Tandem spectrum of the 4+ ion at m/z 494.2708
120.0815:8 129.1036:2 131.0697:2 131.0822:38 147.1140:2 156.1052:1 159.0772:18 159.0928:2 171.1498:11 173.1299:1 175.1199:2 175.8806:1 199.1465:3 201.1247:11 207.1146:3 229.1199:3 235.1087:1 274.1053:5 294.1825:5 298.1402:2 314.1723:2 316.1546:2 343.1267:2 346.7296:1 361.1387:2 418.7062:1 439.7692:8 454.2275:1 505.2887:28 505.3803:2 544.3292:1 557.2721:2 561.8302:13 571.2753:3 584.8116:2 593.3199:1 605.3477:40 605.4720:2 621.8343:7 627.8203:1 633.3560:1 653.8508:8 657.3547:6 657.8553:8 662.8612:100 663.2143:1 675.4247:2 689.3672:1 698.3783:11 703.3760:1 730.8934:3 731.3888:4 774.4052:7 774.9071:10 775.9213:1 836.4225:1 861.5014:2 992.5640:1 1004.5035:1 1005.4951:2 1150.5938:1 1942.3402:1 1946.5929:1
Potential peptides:
- VVDLSFAGGLAREDHIFK - fairly confident, 90%
Formula: C90H140N24O26
Monoisotopic mass: 1973.0371 Da
Intensity explained: 20%
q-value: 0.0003
Protein match: FMN-binding glutamate synthase family protein (C3Y92_08075, A0A4P6HPT4)
Protein positions: 379-396
Precursor neutral mass: 1973.054 Da
Stretches of unproven order: G9-D14, H15-I16
Matched peaks:
120.0815 8 imm(F)
129.1036 2 y1-H2O
131.0697 2 ?
131.0822 38 ?
147.1140 2 y1
156.1052 1 ?
159.0772 18 ?
159.0928 2 ?
171.1498 11 a2
173.1299 1 ?
175.1199 2 ?
175.8806 1 ?
199.1465 3 b2
201.1247 11 ?
207.1146 3 ?
229.1199 3 ?
235.1087 1 ?
274.1053 5 ?
294.1825 5 y2
298.1402 2 ?
314.1723 2 b3
316.1546 2 ?
343.1267 2 ?
346.7296 1 ?
361.1387 2 ?
418.7062 1 ?
439.7692 8 ?
454.2275 1 ?
505.2887 28 ?
505.3803 2 ?
544.3292 1 y4
557.2721 2 ?
561.8302 13 ?
571.2753 3 ?
584.8116 2 y10-NH3 2+
593.3199 1 y10 2+
605.3477 40 ?
605.4720 2 ?
621.8343 7 y11 2+
627.8203 1 ?
633.3560 1 ?
653.8508 8 ?
657.3547 6 y12 2+
657.8553 8 y12 2+ iso1
662.8612 100 ?
663.2143 1 ?
675.4247 2 ?
689.3672 1 ?
698.3783 11 ?
703.3760 1 ?
730.8934 3 y13 2+
731.3888 4 y13 2+ iso1
774.4052 7 y14 2+
774.9071 10 y14 2+ iso1
775.9213 1 ?
836.4225 1 ?
861.5014 2 ?
992.5640 1 ?
1004.5035 1 ?
1005.4951 2 ?
1150.5938 1 ?
1942.3402 1 ?
1946.5929 1 ?

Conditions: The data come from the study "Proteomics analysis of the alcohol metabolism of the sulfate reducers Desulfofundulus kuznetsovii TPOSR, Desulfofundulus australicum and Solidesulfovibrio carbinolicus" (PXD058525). Experimental condition: material: cells; genotype: wild type; treatment: electron donor: methanol; dose: 20 mM; medium: sulfate basal medium with cobalt and vitamin B12; time: mid-exponential phase. Peptides were generated by digestion with trypsin. Setup: Orbitrap Exploris 480, HCD.